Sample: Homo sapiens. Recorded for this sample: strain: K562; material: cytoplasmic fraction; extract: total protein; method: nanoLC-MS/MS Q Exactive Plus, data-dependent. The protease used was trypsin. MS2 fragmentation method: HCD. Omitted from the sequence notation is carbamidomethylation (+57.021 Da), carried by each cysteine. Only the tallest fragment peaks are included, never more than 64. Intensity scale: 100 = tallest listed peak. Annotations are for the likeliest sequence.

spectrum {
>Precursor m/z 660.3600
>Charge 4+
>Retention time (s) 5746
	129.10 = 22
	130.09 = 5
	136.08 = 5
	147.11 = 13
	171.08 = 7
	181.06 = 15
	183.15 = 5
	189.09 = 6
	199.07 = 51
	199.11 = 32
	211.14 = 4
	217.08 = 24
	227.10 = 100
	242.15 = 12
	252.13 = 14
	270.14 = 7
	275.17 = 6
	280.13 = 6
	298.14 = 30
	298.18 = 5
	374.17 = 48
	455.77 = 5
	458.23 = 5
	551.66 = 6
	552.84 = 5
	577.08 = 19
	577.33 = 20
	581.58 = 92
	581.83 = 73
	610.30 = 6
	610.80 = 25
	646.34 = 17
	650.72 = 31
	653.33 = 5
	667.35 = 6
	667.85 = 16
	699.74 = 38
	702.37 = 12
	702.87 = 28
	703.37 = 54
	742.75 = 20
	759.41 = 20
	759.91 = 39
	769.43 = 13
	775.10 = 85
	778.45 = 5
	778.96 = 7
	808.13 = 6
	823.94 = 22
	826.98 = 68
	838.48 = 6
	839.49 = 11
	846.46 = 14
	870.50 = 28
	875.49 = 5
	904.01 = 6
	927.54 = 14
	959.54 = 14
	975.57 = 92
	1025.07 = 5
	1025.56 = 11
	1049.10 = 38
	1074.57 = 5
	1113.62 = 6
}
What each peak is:
- y1 +K, 147.11
- y2 +Q, 275.17
- y5 +EEI, 646.34
- y7 +SL, 846.46
- y8 +L, 959.54
- y9 +D, 1074.57
- y13++, 778.45
- y14++ +P, 826.98
- y14+++, 551.66
- y15++ +S, 870.50
- y17++ +PL, 975.57
- y17+++, 650.72
- y18++ +F, 1049.10
- y18+++, 699.74
- y19++ +E, 1113.62
- y19+++, 742.75
- y20+++ +P, 775.10
- y20++++, 581.58
- y21+++ +V, 808.13
- b2 +ES, 217.08
- y1-H2O, 129.10
- y1-NH3, 130.09
- b2-H2O, 199.07
- b3-H2O, 298.14
- a2, 189.09
- internal PL-CO, 183.15
- internal PE-CO, 199.11
- internal PL, 211.14
- internal PE, 227.10
- internal IQ, 242.15
- internal PLS, 298.18
- internal PEF, 374.17
- y20++++ M+1, 581.83
- y13++ M+1, 778.96
Plausible peptides:
- ESVPEFPLSPPKKKDLSLEEIQK (0.90)
Modifications: none
Elemental formula: C120H196N28O38
Calculated mass: 2637.4265 Da
Precursor error: -5.9 ppm
Matched intensity: 71%
Backbone bonds with an ion: 14 of 22
From protein: Stathmin (STMN1, P16949)
Protein positions: 30-52
Observed mass: 2637.411 Da
Residues whose order the peaks leave open: E1-S2, P7-L8, P11-K14, S17-L18, E19-I21